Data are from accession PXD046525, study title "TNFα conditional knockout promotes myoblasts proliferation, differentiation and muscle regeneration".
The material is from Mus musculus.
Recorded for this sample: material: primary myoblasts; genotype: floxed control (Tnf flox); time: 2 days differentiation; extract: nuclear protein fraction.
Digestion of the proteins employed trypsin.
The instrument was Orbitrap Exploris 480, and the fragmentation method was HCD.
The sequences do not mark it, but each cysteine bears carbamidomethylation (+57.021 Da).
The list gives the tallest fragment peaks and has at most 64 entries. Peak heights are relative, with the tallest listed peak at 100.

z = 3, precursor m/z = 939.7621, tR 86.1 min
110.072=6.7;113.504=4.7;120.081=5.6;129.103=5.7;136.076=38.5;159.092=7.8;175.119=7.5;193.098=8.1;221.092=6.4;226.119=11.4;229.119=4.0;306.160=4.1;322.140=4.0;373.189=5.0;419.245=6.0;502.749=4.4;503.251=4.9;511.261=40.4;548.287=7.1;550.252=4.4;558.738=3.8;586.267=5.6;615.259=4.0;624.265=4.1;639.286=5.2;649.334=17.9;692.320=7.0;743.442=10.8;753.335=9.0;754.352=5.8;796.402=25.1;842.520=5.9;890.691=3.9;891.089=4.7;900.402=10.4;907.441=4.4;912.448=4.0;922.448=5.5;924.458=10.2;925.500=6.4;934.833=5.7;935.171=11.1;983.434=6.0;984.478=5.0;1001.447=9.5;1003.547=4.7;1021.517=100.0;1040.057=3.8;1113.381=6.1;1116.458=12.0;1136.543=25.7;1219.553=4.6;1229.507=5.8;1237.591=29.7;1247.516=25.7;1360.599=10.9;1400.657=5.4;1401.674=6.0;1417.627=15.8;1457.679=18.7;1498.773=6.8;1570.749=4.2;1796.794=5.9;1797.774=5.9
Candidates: {"LDWSHNFTN[Deamidated]MLGYTDPQFTELMR": "99%"}
Calculated monoisotopic mass: 2816.2574 Da
Bonds covered: 19 of 22
Observed mass: 2816.264 Da
Fragment ions: 175.119 [y1], 306.160 [y2], 419.245 [y3], 548.287 [y4], 649.334 [y5], 796.402 [y6], 924.458 [y7], 1021.517 [y8], 511.261 [y8²⁺], 1136.543 [y9], 1237.591 [y10], 1400.657 [y11], 1457.679 [y12], 1570.749 [y13], 229.119 [b2], 639.286 [b5], 753.335 [b6], 900.402 [b7], 1001.447 [b8], 558.738 [b9²⁺], 1247.516 [b10], 624.265 [b10²⁺], 1360.599 [b11], 1417.627 [b12], 907.441 [y7-NH3], 502.749 [y8-NH3²⁺], 692.320 [y11-NH3²⁺], 983.434 [b8-H2O], 1229.507 [b10-H2O], 615.259 [b10-H2O²⁺], 193.098 [internal GY-CO], 221.092 [internal GY], 226.119 [internal PQ], 322.140 [internal GYT], 373.189 [internal PQF], 110.072 [imm. H], 120.081 [imm. F], 136.076 [imm. Y], 159.092 [imm. W], 503.251 [y8-NH3²⁺ M+1]